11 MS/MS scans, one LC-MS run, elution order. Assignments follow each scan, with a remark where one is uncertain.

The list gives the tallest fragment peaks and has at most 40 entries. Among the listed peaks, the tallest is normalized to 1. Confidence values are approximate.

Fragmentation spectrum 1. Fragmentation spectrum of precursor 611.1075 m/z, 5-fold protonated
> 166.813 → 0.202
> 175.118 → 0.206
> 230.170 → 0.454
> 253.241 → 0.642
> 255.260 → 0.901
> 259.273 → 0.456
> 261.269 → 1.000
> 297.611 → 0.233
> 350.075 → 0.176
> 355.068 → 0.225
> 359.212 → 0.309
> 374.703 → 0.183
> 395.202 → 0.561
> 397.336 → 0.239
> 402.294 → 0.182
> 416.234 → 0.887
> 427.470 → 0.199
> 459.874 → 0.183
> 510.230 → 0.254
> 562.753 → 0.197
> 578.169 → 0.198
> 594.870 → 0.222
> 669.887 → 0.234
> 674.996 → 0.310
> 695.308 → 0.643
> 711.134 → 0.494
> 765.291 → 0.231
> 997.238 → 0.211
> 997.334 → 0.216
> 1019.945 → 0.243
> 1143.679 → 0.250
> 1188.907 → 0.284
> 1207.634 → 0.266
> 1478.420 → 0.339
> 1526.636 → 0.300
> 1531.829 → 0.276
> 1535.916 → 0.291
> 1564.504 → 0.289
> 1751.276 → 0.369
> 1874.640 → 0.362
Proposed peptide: unassigned

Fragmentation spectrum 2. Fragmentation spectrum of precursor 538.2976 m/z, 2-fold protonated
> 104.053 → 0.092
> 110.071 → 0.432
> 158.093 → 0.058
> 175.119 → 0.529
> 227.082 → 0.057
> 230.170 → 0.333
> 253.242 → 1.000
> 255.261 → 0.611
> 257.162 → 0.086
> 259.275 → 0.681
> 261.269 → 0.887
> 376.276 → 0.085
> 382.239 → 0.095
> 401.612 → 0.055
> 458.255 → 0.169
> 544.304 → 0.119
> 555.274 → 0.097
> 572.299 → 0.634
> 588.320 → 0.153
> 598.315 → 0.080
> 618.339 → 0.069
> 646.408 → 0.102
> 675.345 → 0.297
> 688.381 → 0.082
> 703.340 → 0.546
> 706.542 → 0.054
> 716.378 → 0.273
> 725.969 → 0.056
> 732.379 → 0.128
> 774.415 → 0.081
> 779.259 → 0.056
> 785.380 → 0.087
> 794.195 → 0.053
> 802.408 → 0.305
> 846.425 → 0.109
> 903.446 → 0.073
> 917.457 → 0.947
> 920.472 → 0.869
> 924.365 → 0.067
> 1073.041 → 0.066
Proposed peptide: [TMT6plex]-NNNMVVR - 95%
Intensity explained: 34%
Residues the ladder does not order: none
Labelled peaks: M immonium = 104.05; y1-NH3 = 158.09; y1 = 175.12; tag ion = 230.17; y2-NH3 = 257.16; b2 = 458.26; a3 = 544.30; b3-NH3 = 555.27; b3 = 572.30; y5 = 618.34; a4 = 675.35; b4 = 703.34; y6 = 732.38; a5 = 774.42; b5-NH3 = 785.38; b5 = 802.41

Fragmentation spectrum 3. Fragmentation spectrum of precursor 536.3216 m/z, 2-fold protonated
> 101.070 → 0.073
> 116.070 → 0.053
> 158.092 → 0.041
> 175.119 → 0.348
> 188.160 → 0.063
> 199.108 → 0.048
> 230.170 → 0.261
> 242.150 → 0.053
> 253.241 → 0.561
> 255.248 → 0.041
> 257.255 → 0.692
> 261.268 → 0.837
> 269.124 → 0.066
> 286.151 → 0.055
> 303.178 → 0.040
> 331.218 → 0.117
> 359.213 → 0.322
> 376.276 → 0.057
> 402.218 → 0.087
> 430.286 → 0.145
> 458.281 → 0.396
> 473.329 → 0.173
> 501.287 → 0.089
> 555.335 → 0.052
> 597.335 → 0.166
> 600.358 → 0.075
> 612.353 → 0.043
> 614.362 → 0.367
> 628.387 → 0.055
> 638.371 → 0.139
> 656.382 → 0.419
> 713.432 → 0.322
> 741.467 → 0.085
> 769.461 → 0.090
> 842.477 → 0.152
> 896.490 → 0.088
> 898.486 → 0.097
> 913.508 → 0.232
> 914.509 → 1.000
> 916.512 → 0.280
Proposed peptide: [TMT6plex]-EVPTLQR - 90%
Intensity explained: 42%
Protein's organism: Mytilus galloprovincialis
Residues the ladder does not order: none
Labelled peaks: Q immonium = 101.07; y1-NH3 = 158.09; y1 = 175.12; tag ion = 230.17; y2-NH3 = 286.15; y2 = 303.18; a1 = 331.22; b1 = 359.21; a2 = 430.29; b2 = 458.28; b3 = 555.34; y5-NH3 = 597.34; y5 = 614.36; a4 = 628.39; b4-H2O = 638.37; b4 = 656.38; y6 = 713.43; a5 = 741.47; b5 = 769.46

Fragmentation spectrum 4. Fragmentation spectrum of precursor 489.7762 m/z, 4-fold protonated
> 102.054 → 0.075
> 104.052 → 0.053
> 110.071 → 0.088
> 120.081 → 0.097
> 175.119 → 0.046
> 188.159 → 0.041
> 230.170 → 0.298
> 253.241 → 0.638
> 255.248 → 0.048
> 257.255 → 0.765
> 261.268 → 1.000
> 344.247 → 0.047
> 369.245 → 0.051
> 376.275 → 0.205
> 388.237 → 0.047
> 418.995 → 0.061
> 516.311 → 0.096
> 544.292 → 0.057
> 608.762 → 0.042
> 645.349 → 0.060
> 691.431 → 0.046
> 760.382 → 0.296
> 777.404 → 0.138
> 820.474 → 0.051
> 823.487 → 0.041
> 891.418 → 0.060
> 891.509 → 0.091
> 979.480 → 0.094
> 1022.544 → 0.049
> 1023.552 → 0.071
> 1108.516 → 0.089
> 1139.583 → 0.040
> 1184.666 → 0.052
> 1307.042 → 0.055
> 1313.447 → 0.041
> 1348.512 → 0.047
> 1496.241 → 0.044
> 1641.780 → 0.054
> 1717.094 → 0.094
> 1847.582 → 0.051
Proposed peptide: [TMT6plex]-RFEDMAEK[TMT6plex]DK[TMT6plex] - 85%
Intensity explained: 29%
Protein's organism: Mytilus galloprovincialis
Residues the ladder does not order: R1-D4, M5-A6, K8-D9
Labelled peaks: E immonium = 102.05; M immonium = 104.05; F immonium = 120.08; tag ion = 230.17; y1 = 376.28; b2-NH3 = 516.31; b3-NH3 = 645.35; b4-NH3 = 760.38; b4 = 777.40; b5-NH3 = 891.42; b6 = 979.48; b7 = 1108.52

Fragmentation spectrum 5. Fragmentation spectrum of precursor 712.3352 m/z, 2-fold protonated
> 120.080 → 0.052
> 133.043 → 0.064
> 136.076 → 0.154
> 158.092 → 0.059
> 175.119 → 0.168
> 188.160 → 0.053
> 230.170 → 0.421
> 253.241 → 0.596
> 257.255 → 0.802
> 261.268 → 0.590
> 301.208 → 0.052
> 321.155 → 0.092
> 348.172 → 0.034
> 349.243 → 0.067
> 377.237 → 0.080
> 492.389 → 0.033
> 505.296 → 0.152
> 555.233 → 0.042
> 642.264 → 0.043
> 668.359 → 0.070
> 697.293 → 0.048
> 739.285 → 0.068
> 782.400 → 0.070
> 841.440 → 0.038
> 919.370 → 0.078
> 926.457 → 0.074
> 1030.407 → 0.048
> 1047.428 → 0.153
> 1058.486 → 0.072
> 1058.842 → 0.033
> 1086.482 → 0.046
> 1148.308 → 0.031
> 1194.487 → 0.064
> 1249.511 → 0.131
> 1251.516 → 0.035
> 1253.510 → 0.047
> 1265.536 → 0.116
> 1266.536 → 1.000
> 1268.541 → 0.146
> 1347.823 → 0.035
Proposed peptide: no reliable match

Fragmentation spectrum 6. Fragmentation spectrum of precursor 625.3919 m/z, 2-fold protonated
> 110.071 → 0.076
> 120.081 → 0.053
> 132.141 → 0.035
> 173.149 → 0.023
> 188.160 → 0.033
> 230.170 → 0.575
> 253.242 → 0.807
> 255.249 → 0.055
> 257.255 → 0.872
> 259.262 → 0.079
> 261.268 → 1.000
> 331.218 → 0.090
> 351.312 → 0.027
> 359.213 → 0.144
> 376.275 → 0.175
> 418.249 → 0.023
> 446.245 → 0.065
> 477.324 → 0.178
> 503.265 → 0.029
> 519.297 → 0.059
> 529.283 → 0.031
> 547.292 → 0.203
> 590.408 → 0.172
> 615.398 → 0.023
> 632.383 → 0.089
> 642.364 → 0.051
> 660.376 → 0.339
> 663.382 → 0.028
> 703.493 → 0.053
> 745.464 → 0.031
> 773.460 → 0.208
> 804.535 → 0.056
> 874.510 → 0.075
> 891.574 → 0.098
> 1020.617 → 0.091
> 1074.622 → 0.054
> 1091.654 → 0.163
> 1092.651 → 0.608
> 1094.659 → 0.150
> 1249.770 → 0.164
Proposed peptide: [TMT6plex]-ESTIITK[TMT6plex] - 90%
Intensity explained: 41%
Residues the ladder does not order: none
Labelled peaks: tag ion = 230.17; a1 = 331.22; b1 = 359.21; y1 = 376.28; a2 = 418.25; b2 = 446.25; y2 = 477.32; a3 = 519.30; b3-H2O = 529.28; b3 = 547.29; y3 = 590.41; a4 = 632.38; b4-H2O = 642.36; b4 = 660.38; y4 = 703.49; a5 = 745.46; b5 = 773.46; y5 = 804.54; b6 = 874.51; y6 = 891.57; parent = 1249.77

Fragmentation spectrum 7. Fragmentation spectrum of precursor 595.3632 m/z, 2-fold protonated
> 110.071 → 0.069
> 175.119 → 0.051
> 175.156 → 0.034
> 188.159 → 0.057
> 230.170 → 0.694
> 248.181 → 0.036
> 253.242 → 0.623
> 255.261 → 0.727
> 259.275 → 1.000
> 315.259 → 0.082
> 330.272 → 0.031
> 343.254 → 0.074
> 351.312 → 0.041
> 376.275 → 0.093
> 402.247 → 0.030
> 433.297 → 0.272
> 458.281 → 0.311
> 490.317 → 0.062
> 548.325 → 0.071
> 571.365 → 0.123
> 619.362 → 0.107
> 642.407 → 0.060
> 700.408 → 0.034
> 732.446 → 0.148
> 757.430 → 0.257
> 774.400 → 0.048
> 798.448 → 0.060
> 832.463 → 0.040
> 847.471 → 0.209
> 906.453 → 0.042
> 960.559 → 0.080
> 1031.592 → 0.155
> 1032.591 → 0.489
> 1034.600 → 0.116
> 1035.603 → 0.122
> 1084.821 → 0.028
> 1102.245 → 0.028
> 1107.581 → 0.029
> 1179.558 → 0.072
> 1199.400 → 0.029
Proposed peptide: [TMT6plex]-IDIADGK[TMT6plex] - 90%
Intensity explained: 38%
Protein's organism: Mytilus galloprovincialis
Residues the ladder does not order: none
Labelled peaks: tag ion = 230.17; a1 = 315.26; b1 = 343.25; y1 = 376.28; y2 = 433.30; b2 = 458.28; y3 = 548.33; b3 = 571.37; y4 = 619.36; b4 = 642.41; y5 = 732.45; b5 = 757.43; y6 = 847.47

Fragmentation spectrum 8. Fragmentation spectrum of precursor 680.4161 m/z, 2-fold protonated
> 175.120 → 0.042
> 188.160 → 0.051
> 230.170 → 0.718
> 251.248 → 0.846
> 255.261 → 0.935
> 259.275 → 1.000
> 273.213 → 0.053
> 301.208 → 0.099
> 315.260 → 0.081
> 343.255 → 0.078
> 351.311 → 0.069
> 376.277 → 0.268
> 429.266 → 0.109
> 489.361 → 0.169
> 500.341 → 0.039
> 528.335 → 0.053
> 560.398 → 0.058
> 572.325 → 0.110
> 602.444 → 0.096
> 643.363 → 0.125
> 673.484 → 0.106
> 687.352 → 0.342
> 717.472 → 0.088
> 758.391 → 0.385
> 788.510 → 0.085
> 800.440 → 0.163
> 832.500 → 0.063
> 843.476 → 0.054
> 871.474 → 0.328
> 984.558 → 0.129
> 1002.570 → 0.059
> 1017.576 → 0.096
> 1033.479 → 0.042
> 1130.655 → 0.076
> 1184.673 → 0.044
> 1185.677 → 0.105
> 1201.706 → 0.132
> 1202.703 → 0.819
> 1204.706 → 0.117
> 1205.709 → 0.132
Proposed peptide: [TMT6plex]-LANDDLLK[TMT6plex] - 85%
Intensity explained: 33%
Residues the ladder does not order: A2-N3
Labelled peaks: tag ion = 230.17; a1 = 315.26; b1 = 343.26; y1 = 376.28; y2 = 489.36; a3 = 500.34; b3 = 528.34; y3 = 602.44; b4 = 643.36; y4 = 717.47; b5 = 758.39; y5 = 832.50; a6 = 843.48; b6 = 871.47; b7 = 984.56; y7 = 1017.58

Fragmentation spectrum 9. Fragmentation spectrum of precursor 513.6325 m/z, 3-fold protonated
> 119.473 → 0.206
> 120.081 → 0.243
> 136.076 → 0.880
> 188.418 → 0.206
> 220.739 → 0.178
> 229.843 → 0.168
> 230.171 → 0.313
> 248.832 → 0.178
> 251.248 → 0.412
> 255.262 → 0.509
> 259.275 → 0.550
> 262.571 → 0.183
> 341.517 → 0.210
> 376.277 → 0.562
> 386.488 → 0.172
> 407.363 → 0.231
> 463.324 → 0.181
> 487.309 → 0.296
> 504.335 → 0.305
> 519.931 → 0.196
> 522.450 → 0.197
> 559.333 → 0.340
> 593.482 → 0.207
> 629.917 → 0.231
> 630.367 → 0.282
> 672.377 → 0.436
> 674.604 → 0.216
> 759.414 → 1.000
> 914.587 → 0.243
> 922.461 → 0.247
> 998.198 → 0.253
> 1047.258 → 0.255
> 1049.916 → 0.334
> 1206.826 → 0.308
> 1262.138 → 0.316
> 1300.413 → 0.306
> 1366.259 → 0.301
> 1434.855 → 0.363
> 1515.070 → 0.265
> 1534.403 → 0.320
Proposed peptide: [TMT6plex]-ESLAEYIQK[TMT6plex] - 90%
Intensity explained: 34%
Protein's organism: Mytilus galloprovincialis
Residues the ladder does not order: E1-L3
Labelled peaks: Y immonium = 136.08; tag ion = 230.17; y1 = 376.28; y2-NH3 = 487.31; y2 = 504.34; b3 = 559.33; b4 = 630.37; b5 = 759.41; b6 = 922.46

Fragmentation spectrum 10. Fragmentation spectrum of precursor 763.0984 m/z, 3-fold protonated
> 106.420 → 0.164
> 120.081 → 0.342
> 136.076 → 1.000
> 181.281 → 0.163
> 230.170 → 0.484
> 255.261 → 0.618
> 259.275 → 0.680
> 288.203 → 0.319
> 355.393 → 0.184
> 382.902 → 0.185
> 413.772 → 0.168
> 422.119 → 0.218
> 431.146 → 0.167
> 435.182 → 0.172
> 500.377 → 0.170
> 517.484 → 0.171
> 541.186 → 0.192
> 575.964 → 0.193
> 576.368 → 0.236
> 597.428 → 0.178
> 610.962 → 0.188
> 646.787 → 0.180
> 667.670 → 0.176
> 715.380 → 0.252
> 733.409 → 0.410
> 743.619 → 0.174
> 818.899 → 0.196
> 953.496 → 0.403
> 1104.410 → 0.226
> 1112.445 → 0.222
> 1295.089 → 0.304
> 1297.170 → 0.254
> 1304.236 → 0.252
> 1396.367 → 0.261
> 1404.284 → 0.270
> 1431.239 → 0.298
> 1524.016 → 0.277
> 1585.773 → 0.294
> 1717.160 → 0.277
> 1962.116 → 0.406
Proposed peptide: not identified

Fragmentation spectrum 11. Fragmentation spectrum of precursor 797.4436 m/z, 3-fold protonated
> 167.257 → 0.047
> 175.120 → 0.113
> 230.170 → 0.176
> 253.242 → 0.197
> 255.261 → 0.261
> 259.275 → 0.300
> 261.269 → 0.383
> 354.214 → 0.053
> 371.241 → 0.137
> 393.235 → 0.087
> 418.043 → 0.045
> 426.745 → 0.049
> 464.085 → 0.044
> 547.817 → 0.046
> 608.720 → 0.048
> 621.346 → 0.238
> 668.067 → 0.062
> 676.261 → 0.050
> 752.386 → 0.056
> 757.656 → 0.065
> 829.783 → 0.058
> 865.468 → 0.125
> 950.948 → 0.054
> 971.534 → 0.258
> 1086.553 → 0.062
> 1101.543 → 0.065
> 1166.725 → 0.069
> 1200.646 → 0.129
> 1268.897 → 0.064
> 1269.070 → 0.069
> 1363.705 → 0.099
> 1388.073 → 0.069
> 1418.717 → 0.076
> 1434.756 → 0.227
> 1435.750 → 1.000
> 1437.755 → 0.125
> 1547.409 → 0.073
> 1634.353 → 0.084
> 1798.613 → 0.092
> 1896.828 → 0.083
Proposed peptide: unknown
A peptide near this m/z would explain some peaks: [TMT6plex]-YLDMIINEPVR, 2+, precursor 796.44. Ions: y1 = 175.12; y3 = 371.24; b3 = 621.35; b4 = 752.39; b5 = 865.47; y8 = 971.53

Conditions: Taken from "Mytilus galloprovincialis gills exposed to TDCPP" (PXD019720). The sample derives from Mytilus galloprovincialis. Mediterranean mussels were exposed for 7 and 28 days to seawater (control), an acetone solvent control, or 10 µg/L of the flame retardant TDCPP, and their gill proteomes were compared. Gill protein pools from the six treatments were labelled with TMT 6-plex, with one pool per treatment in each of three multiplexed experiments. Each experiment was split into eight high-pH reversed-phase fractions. Gill proteins extracted in urea/thiourea/CHAPS, pooled (4 gills), acetone-precipitated, reduced, alkylated, trypsin-digested, TMT6plex-labelled, high-pH reversed-phase fractionated (8 fractions); nanoLC-MS/MS on an LTQ Orbitrap Elite. Sample conditions: run type: fraction series; material: gills; mixed conditions: control, solvent control (acetone) and TDCPP 10 µg/L at 7 and 28 days; extract: high pH reversed-phase peptide fraction; fraction: fraction 4. Proteins were digested with trypsin. Instrument used: LTQ Orbitrap Elite.